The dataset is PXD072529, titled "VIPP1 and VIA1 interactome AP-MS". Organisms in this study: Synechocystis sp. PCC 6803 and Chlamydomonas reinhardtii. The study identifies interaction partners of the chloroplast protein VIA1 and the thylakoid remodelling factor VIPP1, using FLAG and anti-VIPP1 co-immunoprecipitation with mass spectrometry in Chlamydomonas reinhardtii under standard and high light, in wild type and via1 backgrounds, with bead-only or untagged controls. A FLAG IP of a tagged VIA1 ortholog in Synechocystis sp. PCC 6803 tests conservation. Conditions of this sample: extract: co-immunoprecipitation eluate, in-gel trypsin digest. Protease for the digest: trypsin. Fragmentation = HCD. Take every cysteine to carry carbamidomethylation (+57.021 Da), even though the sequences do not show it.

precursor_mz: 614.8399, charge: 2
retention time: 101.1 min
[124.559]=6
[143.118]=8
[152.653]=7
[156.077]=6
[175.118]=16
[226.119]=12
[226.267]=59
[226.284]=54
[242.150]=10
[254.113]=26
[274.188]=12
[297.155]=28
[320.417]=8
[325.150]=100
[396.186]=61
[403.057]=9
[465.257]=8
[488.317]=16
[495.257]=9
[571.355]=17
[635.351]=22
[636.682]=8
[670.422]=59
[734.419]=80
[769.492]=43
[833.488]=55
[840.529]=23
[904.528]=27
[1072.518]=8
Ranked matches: {"(-17.03)-QAAAAVVM(+15.99)TLVR": "99%"}
Formula: C53H93N15O16S; Explained intensity: 77%; Backbone bonds with an ion: 8 of 11
Labelled peaks: b4 (325.150) | y6 (734.419) | b5 (396.186) | y6-CH4SO (670.422) | y7 (833.488) | y7-CH4SO (769.492) | a4 (297.155) | y8 (904.528) | b3 (254.113) | y8-CH4SO (840.529) | y5 (635.351) | y5-CH4SO (571.355) | y4 (488.317) | y1 (175.118) | a3 (226.119) | y2 (274.188) | internal-AAV (242.150) | b6 (495.257)